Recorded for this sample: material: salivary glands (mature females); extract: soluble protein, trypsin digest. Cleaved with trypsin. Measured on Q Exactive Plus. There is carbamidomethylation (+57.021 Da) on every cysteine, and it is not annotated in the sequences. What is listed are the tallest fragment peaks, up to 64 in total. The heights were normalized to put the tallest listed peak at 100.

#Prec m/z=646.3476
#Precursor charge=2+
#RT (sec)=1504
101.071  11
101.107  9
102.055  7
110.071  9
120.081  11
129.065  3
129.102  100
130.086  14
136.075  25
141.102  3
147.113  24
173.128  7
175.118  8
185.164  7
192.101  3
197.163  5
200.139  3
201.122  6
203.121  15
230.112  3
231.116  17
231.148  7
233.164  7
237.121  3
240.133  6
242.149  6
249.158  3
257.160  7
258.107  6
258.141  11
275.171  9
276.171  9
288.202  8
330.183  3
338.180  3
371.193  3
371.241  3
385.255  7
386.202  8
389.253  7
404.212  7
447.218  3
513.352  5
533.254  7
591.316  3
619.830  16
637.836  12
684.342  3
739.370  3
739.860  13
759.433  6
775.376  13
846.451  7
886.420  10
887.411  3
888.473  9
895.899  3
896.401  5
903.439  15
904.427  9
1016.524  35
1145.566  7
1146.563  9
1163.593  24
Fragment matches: 101.071 [immonium Q] | 101.107 [a1] | 102.055 [immonium E] | 120.081 [immonium F] | 129.102 [y1-H2O] | 130.086 [y1-NH3] | 147.113 [y1] | 230.112 [int QE-CO] | 242.149 [int LQ] | 257.160 [y2-H2O] | 258.107 [int QE] | 258.141 [y2-NH3] | 275.171 [y2] | 276.171 [b2] | 371.193 [int LQE] | 371.241 [b3-H2O] | 386.202 [y3-H2O] | 389.253 [b3] | 404.212 [y3] | 533.254 [y4] | 637.836 [precursor-NH3++] | 759.433 [b6] | 775.376 [y6] | 886.420 [y7-NH3] | 888.473 [b7] | 903.439 [y7] | 1016.524 [y8] | 1145.566 [b9] | 1146.563 [y9-NH3] | 1163.593 [y9]
Sequence: KFLQELEEQK 99%
Molecular formula: C58H94N14O19
Monoisotopic mass: 1290.6820 Da
Mass error: -1.0 ppm
Share of listed intensity explained: 63%
Bond coverage: 8 of 9
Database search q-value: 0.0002